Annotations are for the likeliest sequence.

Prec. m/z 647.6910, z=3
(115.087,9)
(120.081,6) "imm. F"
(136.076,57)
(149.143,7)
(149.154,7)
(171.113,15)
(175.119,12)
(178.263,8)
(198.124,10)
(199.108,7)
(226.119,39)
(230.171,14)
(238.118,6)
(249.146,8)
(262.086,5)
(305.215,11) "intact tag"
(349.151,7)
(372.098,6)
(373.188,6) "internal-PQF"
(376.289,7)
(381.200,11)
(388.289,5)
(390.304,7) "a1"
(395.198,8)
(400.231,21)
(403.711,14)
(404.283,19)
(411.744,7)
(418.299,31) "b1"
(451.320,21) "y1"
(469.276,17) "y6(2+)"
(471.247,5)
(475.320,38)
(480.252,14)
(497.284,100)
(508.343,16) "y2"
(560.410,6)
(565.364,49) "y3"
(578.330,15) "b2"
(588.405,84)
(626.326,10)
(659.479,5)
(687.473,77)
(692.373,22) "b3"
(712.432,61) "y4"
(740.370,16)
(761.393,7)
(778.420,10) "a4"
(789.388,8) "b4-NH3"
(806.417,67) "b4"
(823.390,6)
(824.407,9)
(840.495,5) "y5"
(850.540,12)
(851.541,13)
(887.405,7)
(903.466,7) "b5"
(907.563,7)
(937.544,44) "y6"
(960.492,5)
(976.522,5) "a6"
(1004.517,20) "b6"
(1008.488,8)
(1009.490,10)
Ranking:
1. [TMTpro]-LC[Carbamidomethyl]NNPTPQFGGK[TMTpro], 99%
PTMs: a TMTpro tag on the N-terminus, carbamidomethylation on C2 and a TMTpro tag on K12; Precursor error: +3.9 ppm; Bonds covered: 11 of 11; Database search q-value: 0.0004; Protein's organism: Mus musculus; Order taken from the database: none

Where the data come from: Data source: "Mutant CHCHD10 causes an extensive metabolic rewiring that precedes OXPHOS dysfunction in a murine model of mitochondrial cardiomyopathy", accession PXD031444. The sample was taken from Mus musculus. Experimental condition: material: heart. Proteins were digested with trypsin. Precursors were fragmented using HCD; instrument: Orbitrap Fusion Lumos.